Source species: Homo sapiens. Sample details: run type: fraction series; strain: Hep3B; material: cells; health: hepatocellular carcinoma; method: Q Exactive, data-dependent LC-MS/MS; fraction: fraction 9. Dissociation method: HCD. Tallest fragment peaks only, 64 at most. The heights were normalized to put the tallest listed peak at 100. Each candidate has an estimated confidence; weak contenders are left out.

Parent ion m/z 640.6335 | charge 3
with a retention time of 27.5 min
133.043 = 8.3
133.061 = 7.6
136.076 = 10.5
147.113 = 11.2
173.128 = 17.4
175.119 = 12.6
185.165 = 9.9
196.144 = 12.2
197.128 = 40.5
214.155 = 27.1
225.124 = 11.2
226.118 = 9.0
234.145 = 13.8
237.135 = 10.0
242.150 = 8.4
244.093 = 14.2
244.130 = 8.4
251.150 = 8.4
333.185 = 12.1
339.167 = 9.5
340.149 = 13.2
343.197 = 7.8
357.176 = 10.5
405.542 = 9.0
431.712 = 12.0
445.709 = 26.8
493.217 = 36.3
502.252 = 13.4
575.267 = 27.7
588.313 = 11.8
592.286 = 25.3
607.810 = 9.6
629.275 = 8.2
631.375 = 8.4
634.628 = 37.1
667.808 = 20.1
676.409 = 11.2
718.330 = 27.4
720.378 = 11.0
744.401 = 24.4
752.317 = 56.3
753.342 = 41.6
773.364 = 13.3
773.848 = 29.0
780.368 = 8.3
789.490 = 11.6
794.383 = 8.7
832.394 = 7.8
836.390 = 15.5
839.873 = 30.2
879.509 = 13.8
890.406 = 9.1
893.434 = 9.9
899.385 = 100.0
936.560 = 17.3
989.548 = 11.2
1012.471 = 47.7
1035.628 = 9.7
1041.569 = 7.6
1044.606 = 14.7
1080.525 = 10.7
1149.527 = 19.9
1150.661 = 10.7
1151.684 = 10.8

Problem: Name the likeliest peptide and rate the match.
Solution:
1) QLDQTGQHLFC[Carbamidomethyl]VC[Carbamidomethyl]GTR (almost certain)

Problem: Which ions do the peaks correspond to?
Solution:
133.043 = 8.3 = imm(C(cam))
133.061 = 7.6 = unknown
136.076 = 10.5 = unknown
147.113 = 11.2 = unknown
173.128 = 17.4 = unknown
175.119 = 12.6 = y1
185.165 = 9.9 = unknown
196.144 = 12.2 = unknown
197.128 = 40.5 = unknown
214.155 = 27.1 = a2
225.124 = 11.2 = b2-NH3
226.118 = 9.0 = unknown
234.145 = 13.8 = unknown
237.135 = 10.0 = unknown
242.150 = 8.4 = b2
244.093 = 14.2 = int(DQ)
244.130 = 8.4 = unknown
251.150 = 8.4 = int(HL)
333.185 = 12.1 = y3
339.167 = 9.5 = b3-H2O
340.149 = 13.2 = b3-NH3
343.197 = 7.8 = unknown
357.176 = 10.5 = b3
405.542 = 9.0 = unknown
431.712 = 12.0 = unknown
445.709 = 26.8 = b8-H2O²⁺
493.217 = 36.3 = y4
502.252 = 13.4 = b9-H2O²⁺
575.267 = 27.7 = y9²⁺
588.313 = 11.8 = unknown
592.286 = 25.3 = y5
607.810 = 9.6 = unknown
629.275 = 8.2 = unknown
631.375 = 8.4 = unknown
634.628 = 37.1 = prec-H2O³⁺
667.808 = 20.1 = y11²⁺
676.409 = 11.2 = unknown
718.330 = 27.4 = y12²⁺
720.378 = 11.0 = unknown
744.401 = 24.4 = unknown
752.317 = 56.3 = y6
753.342 = 41.6 = unknown
773.364 = 13.3 = unknown
773.848 = 29.0 = y13-NH3²⁺
780.368 = 8.3 = unknown
789.490 = 11.6 = unknown
794.383 = 8.7 = unknown
832.394 = 7.8 = unknown
836.390 = 15.5 = unknown
839.873 = 30.2 = y14²⁺
879.509 = 13.8 = unknown
890.406 = 9.1 = b8-H2O
893.434 = 9.9 = unknown
899.385 = 100.0 = y7
936.560 = 17.3 = unknown
989.548 = 11.2 = unknown
1012.471 = 47.7 = y8
1035.628 = 9.7 = unknown
1041.569 = 7.6 = unknown
1044.606 = 14.7 = unknown
1080.525 = 10.7 = unknown
1149.527 = 19.9 = y9
1150.661 = 10.7 = unknown
1151.684 = 10.8 = unknown

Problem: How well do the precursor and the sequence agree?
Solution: The m/z should be 640.6332 in theory, so the error is +0.5 ppm.

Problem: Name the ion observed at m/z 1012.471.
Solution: m/z 1012.471 is labelled y8, which refers to the last 8 residues (LFCVCGTR), charge 1+.

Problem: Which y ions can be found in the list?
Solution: y1, y3, y4, y5, y6, y7, y8, y9, y11, y12 and y14.